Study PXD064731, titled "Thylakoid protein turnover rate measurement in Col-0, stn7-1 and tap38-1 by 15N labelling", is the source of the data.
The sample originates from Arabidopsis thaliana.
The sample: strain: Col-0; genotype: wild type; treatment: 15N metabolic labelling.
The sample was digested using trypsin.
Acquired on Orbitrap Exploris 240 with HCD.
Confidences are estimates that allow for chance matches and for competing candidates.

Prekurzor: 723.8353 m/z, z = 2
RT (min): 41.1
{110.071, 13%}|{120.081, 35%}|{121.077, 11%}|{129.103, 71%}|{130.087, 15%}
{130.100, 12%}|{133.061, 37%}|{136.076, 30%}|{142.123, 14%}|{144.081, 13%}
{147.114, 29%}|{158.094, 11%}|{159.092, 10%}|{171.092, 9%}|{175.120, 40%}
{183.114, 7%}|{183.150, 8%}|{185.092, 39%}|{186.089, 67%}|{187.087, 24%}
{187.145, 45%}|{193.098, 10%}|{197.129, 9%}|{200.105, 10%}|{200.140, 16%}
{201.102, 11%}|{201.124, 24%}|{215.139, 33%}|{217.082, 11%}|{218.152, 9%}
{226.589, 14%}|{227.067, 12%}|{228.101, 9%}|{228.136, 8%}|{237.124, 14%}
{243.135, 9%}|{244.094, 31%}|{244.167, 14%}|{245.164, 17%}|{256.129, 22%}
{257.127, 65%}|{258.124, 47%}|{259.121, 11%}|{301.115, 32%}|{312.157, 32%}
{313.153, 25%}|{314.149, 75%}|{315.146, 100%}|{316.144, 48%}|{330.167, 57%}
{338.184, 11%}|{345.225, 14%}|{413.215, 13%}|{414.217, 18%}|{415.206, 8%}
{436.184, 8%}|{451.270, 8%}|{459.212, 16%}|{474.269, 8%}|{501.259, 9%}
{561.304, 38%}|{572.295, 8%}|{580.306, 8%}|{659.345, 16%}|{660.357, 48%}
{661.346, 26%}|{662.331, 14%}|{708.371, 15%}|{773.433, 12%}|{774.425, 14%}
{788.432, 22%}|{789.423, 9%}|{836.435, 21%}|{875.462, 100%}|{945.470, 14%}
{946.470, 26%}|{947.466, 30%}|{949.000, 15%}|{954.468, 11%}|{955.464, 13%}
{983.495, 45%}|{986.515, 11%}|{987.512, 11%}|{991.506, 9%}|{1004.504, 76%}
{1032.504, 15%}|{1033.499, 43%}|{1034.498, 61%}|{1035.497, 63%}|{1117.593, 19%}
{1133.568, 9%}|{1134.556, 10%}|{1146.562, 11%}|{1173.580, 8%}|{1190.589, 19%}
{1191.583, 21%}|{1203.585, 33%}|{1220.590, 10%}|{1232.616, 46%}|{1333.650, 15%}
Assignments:
  175.120 y1+ +R
  338.184 y2+ +Y
  451.270 y3+ +I
  580.306 y4+ +E
  708.371 y5+ +Q
  836.435 y6+ +Q
  983.495 y7+ +F
  1146.562 y8+ +Y
  1203.585 y9+ +G
  244.094 b2+ +DQ
  301.115 b3+ +G
  158.094 y1-NH3+
  227.067 b2-NH3+
  120.081 immonium F
  136.076 immonium Y
Proposed peptide: DQGYFQQEIYR - 0.90
Chemical formula: C65H91N17O21; Theoretical neutral mass: 1445.6575 Da; Precursor mass error: -1.0 ppm; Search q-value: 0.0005; Protein match: Photosystem II CP47 reaction center protein (psbB, P56777); Residues: 276-286; Protein's organism: Arabidopsis thaliana; Peptide ends: one end was not made by the enzyme; Stretches of unproven order: D1-Q2